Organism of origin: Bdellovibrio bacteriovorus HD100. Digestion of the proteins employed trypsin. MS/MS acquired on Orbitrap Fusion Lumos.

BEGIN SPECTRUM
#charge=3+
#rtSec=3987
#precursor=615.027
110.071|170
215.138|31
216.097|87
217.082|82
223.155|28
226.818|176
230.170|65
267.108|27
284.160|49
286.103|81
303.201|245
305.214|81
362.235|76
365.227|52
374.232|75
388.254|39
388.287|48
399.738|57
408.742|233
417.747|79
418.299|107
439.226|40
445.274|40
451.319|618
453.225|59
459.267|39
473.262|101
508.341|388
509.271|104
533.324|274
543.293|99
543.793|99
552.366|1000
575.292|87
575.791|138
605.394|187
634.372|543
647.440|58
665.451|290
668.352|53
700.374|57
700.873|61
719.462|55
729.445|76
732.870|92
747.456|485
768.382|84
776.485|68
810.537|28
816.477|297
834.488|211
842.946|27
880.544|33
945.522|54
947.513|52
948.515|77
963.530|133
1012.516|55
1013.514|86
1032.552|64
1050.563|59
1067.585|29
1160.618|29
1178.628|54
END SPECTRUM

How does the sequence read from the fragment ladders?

A precursor at m/z 615.027 with charge 3+ means a neutral mass of 1842.059 Da.

y series, C-terminal residue first, counted from water plus a proton (19.018):
y1 451.319: +432.301 = K(+304.21)
y2 552.366: +101.047 = T
y3 665.451: +113.085 = L/I
y5 880.544: +215.093 = maybe N + T, or Q + S; order not shown
Subtracting the last y ion from MH+: 962.52 = residues left unassigned

b series from the N-terminal end, starting value H+ (1.007):
b1 418.299: +417.292 = L/I with the terminal +304.21
b2 533.324: +115.025 = D
b3 634.372: +101.048 = T
b4 747.456: +113.084 = L/I
b5 834.488: +87.032 = S
b6 963.530: +129.042 = E
b7 1050.563: +87.033 = S
b8 1178.628: +128.065 = Q
What remains between the final b ion and the whole peptide (MH+, less water)? 646.43 = residues left unassigned

For the matched peptide, (tmtpro)-IDTLSESQLTK(tmtpro), the calculated mass is 1842.060 Da. The ladders do not distinguish L from I.

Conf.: very high
Fragment matches:
451.319 y1
552.366 y2
665.451 y3
880.544 y5
418.299 b1
533.324 b2
634.372 b3
747.456 b4
834.488 b5
963.530 b6
1050.563 b7
1178.628 b8
647.440 y3-H2O
776.485 y4-NH3
388.254 y4-H2O(2+)
729.445 b4-H2O
816.477 b5-H2O
945.522 b6-H2O
1032.552 b7-H2O
1160.618 b8-H2O
719.462 a4
215.138 internal TL
216.097 internal SQ
217.082 internal DT
305.214 whole tag